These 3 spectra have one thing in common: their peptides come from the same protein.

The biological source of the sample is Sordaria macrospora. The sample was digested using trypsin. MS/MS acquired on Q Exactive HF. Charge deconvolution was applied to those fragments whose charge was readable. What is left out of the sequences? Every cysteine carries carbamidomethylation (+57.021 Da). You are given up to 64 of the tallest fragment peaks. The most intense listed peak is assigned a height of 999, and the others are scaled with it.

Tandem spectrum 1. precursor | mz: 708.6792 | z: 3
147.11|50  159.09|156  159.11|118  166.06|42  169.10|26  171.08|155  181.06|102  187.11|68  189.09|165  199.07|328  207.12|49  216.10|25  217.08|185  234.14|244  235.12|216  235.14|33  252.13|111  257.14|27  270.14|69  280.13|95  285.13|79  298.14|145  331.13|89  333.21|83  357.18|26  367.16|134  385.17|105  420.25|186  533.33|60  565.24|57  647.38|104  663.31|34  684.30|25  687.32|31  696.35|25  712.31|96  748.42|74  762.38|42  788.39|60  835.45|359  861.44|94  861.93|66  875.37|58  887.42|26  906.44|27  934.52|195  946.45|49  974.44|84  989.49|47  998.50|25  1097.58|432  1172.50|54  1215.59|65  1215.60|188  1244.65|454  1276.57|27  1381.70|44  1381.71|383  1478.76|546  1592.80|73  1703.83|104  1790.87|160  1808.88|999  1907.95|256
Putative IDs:
1. ESVSENPHFYVSTNLSVSK (confidence 99%)
Peak annotations: {"y(1)": 147.11, "y(2)": 234.14, "y(3)": 333.21, "y(4)": 420.25, "y(5)": 533.33, "y(6)": 647.38, "y(7)": 748.42, "y(8)": 835.45, "y(9)": 934.52, "y(10)": 1097.58, "y(11)": 1244.65, "y(12)": 1381.71, "y(13)": 1478.76, "y(14)": 1592.80, "y(16)": 1808.88, "y(17)": 1907.95, "b(2)": 217.08, "y(14)-NH3^2+": 788.39, "y(15)-H2O": 1703.83, "y(16)-H2O": 1790.87, "b(2)-H2O": 199.07, "b(3)-H2O": 298.14, "b(4)-H2O": 385.17, "b(10)-H2O": 1172.50, "a(2)": 189.09, "int. SV-CO": 159.11, "int. SV-H2O": 169.10, "int. SV": 187.11, "int. PH-CO": 207.12, "int. TN": 216.10, "int. PH": 235.12, "int. HF-CO": 257.14, "int. HF": 285.13, "int. SEN": 331.13}

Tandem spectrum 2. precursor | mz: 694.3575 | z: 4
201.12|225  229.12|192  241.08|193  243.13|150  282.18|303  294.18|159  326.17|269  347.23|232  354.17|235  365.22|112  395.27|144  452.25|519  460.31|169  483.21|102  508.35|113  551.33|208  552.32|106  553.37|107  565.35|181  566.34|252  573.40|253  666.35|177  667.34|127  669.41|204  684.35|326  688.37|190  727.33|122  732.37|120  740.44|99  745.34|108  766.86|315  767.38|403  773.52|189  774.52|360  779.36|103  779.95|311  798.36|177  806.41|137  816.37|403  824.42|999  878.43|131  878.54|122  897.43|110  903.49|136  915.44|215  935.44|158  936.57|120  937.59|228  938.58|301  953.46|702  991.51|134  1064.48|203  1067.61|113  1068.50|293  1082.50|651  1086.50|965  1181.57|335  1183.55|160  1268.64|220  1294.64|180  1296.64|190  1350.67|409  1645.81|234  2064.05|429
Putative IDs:
1. ESGEKDVAVGNPIAILVEEGTDVSAFK (confidence 99%)
Peak annotations: {"y(2)": 294.18, "y(3)": 365.22, "y(4)": 452.25, "y(5)": 551.33, "y(6)": 666.35, "y(7)": 767.38, "y(8)": 824.42, "y(9)": 953.46, "y(10)": 1082.50, "y(11)": 1181.57, "y(12)": 1294.64, "b(7)": 745.34, "b(8)": 816.37, "b(9)": 915.44, "b(11)": 1086.50, "b(12)": 1183.55, "b(13)": 1296.64, "b(14)^2+": 684.35, "y(8)-H2O": 806.41, "y(9)-H2O": 935.44, "y(10)-H2O": 1064.48, "b(7)-H2O": 727.33, "b(8)-H2O": 798.36, "b(9)-H2O": 897.43, "b(11)-H2O": 1068.50, "b(14)-NH3": 1350.67, "b(15)-NH3^2+": 732.37, "int. VE-CO": 201.12, "int. VE": 229.12, "int. PIA": 282.18, "int. PIAI": 395.27, "int. PIAIL": 508.35}

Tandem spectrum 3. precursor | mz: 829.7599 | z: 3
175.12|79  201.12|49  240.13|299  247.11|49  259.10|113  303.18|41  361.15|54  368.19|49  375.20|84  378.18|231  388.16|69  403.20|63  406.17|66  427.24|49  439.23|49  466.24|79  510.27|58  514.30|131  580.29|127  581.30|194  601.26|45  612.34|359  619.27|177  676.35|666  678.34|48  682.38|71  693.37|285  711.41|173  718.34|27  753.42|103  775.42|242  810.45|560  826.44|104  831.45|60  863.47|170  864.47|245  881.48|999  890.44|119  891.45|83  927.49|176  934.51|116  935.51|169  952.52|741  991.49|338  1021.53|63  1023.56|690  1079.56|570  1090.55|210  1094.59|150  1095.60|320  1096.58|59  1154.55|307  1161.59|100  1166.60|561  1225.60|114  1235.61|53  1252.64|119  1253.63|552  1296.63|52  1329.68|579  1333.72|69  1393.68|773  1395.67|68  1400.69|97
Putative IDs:
1. KAVSGAPAAGAAAAPAAYTDVPISGM[Oxidation]R (confidence 99%)
Peak annotations: {"y(1)": 175.12, "y(6)": 676.35, "y(7)": 775.42, "y(8)": 890.44, "y(9)": 991.49, "y(10)": 1154.55, "y(11)": 1225.60, "y(12)": 1296.63, "y(13)": 1393.68, "b(6)": 514.30, "b(8)": 682.38, "b(10)": 810.45, "b(11)": 881.48, "b(12)": 952.52, "b(13)": 1023.56, "b(14)": 1094.59, "b(17)": 1333.72, "y(6)-CH4SO": 612.34, "y(7)-CH4SO": 711.41, "y(8)-CH4SO": 826.44, "y(9)-CH4SO": 927.49, "y(10)-CH4SO": 1090.55, "y(11)-CH4SO": 1161.59, "y(13)-CH4SO": 1329.68, "b(11)-H2O": 863.47, "b(12)-H2O": 934.51, "int. IS": 201.12, "int. APA": 240.13, "int. PAAGA": 368.19, "int. PAAY": 403.20, "int. PAAGAA": 439.23, "int. PAAYTD": 619.27}

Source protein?
Acetyltransferase component of pyruvate dehydrogenase complex (SMACR_09047, A0A8S8ZK53).

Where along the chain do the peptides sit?
ESGEKDVAVGNPIAILVEEGTDVSAFK (94-120), KAVSGAPAAGAAAAPAAYTDVPISGMR (212-238), ESVSENPHFYVSTNLSVSK (247-265).

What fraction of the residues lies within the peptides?
73 out of 460 residues (16%).